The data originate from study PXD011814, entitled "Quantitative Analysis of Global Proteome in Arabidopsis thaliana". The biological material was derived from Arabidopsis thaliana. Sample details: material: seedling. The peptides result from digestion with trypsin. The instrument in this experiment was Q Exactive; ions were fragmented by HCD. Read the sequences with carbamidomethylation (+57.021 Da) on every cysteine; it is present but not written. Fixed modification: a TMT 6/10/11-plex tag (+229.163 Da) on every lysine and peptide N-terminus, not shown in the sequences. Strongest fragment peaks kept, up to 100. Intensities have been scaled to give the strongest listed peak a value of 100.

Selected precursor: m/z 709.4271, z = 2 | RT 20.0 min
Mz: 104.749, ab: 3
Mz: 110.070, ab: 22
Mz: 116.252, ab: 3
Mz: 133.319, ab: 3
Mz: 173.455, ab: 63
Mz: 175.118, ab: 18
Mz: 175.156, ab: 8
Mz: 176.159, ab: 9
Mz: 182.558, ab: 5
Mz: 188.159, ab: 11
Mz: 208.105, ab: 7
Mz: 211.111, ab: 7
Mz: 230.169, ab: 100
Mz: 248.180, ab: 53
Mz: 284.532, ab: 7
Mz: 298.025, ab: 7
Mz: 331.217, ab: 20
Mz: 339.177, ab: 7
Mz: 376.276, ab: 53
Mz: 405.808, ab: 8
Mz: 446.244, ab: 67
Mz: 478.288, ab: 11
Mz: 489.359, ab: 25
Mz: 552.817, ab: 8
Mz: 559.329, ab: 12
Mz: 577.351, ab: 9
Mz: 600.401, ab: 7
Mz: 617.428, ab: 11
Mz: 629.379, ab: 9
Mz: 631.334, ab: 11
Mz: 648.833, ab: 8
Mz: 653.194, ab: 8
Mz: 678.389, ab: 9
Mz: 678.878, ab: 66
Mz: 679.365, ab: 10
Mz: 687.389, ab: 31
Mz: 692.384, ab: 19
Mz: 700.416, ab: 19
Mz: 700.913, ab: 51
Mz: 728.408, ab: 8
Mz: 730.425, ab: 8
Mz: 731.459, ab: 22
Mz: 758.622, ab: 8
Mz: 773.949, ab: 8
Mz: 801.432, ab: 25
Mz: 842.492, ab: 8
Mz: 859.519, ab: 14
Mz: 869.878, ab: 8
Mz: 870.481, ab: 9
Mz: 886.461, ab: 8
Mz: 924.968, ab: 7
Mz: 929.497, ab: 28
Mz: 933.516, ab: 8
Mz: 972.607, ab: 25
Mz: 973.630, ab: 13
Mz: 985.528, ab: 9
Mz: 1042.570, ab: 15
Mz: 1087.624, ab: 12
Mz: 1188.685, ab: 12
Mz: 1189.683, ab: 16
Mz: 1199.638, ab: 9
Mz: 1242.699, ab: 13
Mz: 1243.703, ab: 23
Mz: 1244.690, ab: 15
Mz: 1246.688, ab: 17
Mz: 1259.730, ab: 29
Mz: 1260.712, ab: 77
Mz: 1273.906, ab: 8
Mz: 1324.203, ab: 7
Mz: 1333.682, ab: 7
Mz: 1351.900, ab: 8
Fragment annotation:
ion	m/z
whole tag	230.169
b1	331.217
y1	376.276
b2	446.244
y6-NH3^2+	478.288
y2	489.359
b3	559.329
y3-NH3	600.401
y3	617.428
b4	687.389
parent-H2O^2+	700.416
parent-NH3^2+	700.913
y4	731.459
b5	801.432
y5-NH3	842.492
y5	859.519
b6	929.497
y6	972.607
b7	1042.570
y7	1087.624
Rank 1: TDLQNQLK (confident, 99%)
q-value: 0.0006
Residues whose order the peaks leave open: none